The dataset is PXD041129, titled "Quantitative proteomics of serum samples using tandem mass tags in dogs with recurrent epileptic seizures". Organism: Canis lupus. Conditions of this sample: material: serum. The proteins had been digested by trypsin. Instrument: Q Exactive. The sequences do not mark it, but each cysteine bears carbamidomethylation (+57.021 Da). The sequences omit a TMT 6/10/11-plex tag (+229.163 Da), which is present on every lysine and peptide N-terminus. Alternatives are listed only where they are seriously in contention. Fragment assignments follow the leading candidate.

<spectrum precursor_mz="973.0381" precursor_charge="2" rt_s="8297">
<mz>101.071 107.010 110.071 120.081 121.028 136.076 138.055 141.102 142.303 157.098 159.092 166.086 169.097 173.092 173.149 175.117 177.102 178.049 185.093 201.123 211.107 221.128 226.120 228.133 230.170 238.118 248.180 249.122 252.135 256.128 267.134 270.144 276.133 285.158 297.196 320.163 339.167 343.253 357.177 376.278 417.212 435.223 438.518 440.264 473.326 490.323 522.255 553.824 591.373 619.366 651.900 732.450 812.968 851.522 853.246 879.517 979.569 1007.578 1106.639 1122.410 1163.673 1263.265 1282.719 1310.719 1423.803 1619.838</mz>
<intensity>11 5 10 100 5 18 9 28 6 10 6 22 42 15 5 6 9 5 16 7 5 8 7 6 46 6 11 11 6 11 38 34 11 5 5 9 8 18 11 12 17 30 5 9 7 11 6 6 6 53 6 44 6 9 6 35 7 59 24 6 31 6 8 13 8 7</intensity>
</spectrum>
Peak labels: 166.086: y1 +F, 267.134: y2 +T, 435.223: y4 +PA, 522.255: y5 +S, 343.253: b1 +I, 490.323: b2 +F, 619.366: b3 +E, 732.450: b4 +L, 879.517: b5 +F, 1007.578: b6 +Q, 1106.639: b7 +V, 1163.673: b8 +G, 1310.719: b9 +F, 1423.803: b10 +L, 249.122: y2-H2O, 320.163: y3-H2O, 417.212: y4-H2O, 591.373: a3, 851.522: a5, 141.102: int PA-CO, 157.098: int VG, 169.097: int PA, 173.092: int AT, 185.093: int SP, 201.123: int LS, 228.133: int QV, 238.118: int SPA-H2O, 252.135: int PAT-H2O, 256.128: int SPA, 270.144: int PAT, 276.133: int FQ, 357.177: int SPAT, 101.071: imm. Q, 120.081: imm. F, 230.170: cleaved tag
Proposed peptides: {"IFELFQVGFLSPATF": "99%"}
Formula: C94[13C]4H142N17[15N]O23
Monoisotopic mass: 1944.0600 Da
Precursor error: +0.9 ppm
Explained intensity: 78%
Cleavages seen: 13 of 14
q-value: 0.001
Specificity: one end was not made by the enzyme
Residues the ladder does not order: P12-A13